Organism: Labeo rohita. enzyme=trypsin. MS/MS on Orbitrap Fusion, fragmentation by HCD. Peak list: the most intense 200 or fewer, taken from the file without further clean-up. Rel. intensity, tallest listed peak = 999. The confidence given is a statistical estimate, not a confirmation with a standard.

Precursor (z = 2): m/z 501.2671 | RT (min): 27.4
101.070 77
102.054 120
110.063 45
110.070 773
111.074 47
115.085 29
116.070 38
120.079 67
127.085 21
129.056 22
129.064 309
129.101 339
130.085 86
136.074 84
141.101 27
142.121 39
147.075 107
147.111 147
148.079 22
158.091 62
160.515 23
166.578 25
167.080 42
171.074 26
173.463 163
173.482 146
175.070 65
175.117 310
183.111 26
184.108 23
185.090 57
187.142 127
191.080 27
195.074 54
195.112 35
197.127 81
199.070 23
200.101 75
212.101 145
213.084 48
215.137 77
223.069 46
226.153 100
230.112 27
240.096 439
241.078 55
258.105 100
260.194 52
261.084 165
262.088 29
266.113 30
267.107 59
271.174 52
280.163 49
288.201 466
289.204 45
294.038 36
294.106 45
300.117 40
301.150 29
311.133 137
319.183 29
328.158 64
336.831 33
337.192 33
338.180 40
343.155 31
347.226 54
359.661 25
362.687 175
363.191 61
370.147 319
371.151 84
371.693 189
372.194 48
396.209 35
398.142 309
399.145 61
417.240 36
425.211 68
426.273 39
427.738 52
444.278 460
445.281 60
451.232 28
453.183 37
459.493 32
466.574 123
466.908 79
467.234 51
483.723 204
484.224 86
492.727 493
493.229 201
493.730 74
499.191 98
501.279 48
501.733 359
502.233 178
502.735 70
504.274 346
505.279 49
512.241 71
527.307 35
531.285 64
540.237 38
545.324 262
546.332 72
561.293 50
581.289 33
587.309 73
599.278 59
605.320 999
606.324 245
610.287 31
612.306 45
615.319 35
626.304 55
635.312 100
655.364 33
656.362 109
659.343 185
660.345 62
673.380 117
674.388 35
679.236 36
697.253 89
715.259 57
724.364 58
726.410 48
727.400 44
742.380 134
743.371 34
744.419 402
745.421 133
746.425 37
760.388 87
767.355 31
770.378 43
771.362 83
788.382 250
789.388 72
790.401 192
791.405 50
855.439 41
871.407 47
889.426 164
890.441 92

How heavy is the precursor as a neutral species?
Using (m/z − 1.00728) × 2, the mass is 1000.520 Da.

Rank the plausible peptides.
EQAQTPSLK
Est. probability: 0.99
Other possibilities: none found

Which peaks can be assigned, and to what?
147.111 y1, 260.194 y2, 347.226 y3, 444.278 y4, 545.324 y5, 673.380 y6, 337.192 y6^2, 744.419 y7, 258.105 b2, 129.101 y1-H2O, 130.085 y1-NH3, 527.307 y5-H2O, 655.364 y6-H2O, 656.362 y6-NH3, 726.410 y7-H2O, 427.738 y8-H2O^2, 240.096 b2-H2O, 241.078 b2-NH3, 311.133 b3-H2O, 540.237 b5-H2O, 102.054 a1, 230.112 a2, 301.150 a3, 328.158 QAQ internal, 101.070 imm Q, 445.281 y4 isotope, 546.332 y5 isotope, 674.388 y6 isotope, 745.421 y7 isotope, 746.425 y7 2nd isotope